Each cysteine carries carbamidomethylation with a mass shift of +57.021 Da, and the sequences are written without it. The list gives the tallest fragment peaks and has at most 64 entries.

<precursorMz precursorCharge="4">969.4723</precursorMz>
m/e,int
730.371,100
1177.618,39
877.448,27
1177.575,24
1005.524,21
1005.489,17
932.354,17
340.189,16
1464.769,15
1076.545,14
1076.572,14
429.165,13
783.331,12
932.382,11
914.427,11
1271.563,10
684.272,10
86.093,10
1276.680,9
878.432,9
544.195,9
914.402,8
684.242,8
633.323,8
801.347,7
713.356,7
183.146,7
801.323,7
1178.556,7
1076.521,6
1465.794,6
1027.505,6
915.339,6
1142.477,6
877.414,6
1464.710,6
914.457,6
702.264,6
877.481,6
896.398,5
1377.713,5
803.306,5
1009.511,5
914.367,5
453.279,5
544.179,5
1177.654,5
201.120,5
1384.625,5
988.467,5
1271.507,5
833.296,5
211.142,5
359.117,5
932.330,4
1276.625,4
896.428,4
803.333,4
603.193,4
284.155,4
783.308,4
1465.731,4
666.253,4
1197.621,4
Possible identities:
  VTEDENDEPIEIPSEDDGTVLLSTVTAQFPGACGLR	90%
Modifications: only the fixed ones
Formula: C164H260N42O64S
Calculated mass: 3873.8102 Da
Mass error: +12.9 ppm
Cleavages seen: 15 of 35
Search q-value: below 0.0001
Measured neutral mass: 3873.860 Da
Order not fixed by the main ion series: V1-T2, E3-D7, P9-I10, P13-L22, G31-R36
What each peak is: 633.323 [y(6)]; 730.371 [y(7) +P]; 877.448 [y(8) +F]; 1005.489 [y(9) +Q]; 1076.521 [y(10) +A]; 1177.575 [y(11) +T]; 1276.625 [y(12) +V]; 1377.713 [y(13) +T]; 1464.710 [y(14) +S]; 201.120 [b(2) +VT]; 803.306 [b(7)]; 932.354 [b(8) +E]; 1142.477 [b(10) +PI]; 1271.507 [b(11) +E]; 1384.625 [b(12) +I]; 988.467 [y(9)-NH3]; 915.339 [b(8)-NH3]; 340.189 [int(EPI)]; 359.117 [int(DEN)]

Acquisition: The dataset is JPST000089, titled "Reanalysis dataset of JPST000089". Source species: Homo sapiens. Experimental condition: strain: TIG-120; material: dermal fibroblast cells. The protease here was trypsin. The instrument used was TripleTOF 5600.